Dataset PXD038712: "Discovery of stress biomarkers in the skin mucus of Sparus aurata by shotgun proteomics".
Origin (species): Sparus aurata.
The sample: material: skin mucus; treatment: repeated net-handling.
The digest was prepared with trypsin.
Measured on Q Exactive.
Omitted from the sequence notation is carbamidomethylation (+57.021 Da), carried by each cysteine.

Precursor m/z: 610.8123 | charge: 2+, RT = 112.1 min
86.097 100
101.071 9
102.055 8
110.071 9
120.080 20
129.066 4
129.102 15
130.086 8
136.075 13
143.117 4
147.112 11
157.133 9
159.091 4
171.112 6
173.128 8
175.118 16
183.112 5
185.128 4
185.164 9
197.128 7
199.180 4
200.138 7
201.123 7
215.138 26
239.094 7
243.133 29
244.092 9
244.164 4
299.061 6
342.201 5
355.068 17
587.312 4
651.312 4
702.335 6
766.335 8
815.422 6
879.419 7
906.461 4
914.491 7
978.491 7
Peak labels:
86.097: immonium L/I
102.055: immonium E
175.118: y1
215.138: a2
243.133: b2
342.201: b3
587.312: y5-CH4SO
651.312: y5
702.335: y6-CH4SO
766.335: y6
815.422: y7-CH4SO
879.419: y7
914.491: y8-CH4SO
978.491: y8
Top hit: IEVIDIM(+15.99)TDR
Confidence: 99%
PTMs: oxidation on M7; Calculated monoisotopic mass: 1219.6118 Da; Matched intensity: 53%; Bonds covered: 5 of 9; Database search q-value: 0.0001; Organism: Sparus aurata; Precursor neutral mass: 1219.610 Da